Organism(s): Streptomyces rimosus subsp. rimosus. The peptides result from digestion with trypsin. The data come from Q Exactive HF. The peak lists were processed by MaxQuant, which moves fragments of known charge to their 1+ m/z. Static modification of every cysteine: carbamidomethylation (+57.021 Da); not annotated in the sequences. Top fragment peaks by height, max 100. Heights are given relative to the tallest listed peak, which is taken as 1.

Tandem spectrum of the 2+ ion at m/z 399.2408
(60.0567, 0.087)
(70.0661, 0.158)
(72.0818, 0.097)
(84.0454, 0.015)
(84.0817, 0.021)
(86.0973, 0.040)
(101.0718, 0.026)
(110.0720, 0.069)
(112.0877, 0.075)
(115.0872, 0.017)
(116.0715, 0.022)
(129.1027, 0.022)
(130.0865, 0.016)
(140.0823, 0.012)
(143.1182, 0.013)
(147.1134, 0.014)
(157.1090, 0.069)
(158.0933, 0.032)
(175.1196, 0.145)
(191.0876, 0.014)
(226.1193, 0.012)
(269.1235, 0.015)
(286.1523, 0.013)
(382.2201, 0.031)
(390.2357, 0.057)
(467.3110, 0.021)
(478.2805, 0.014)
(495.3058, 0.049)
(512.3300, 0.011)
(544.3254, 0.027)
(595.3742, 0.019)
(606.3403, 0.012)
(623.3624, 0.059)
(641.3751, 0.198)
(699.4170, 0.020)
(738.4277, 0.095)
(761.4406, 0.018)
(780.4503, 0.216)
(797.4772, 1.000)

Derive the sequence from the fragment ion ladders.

The precursor at m/z 399.2408 with charge 2+ has a neutral mass of 796.467 Da.

y series, read from the C-terminus, beginning at water plus a proton (19.018):
y1 175.1196: +156.1018 = R
y(n) 544.3254: +369.2058 = an unread stretch
y(n) 641.3751: +97.0497 = P
Step from the last y ion to MH+: 156.10 = R

b series, read from the N-terminus, beginning at a proton (1.007):
b(n) 382.2201: +381.2128 = an unread stretch
b(n) 495.3058: +113.0857 = L/I
b(n) 623.3624: +128.0566 = Q
(MH+ - H2O) less the final b ion: 156.10 = R

b 382.2201 plus y 544.3254 differs from the neutral mass plus two protons by 128.06 = a mass that would fit Q, or A + G

These singly charged ions give only part of the sequence: RP[128.06]LQR. L = Leu or Ile.

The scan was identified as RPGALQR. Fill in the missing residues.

128.06 Da is GA, whose residues add up to 128.059.
Total: 796.467 Da calculated, 796.467 Da from the precursor.

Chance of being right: 0.99
Assigned peaks: 70.0661 -> imm(P), 84.0454 -> imm(Q-NH3), 86.0973 -> imm(L/I), 101.0718 -> imm(Q), 112.0877 -> imm(R-NH3), 157.1090 -> y1-H2O, 158.0933 -> y1-NH3, 175.1196 -> y1, 226.1193 -> int. PGA, 286.1523 -> y2-NH3, 382.2201 -> b4, 390.2357 -> prec-H2O^2, 467.3110 -> a5, 478.2805 -> b5-NH3, 495.3058 -> b5, 544.3254 -> y5, 595.3742 -> a6, 606.3403 -> b6-NH3, 623.3624 -> b6, 641.3751 -> y6, 797.4772 -> prec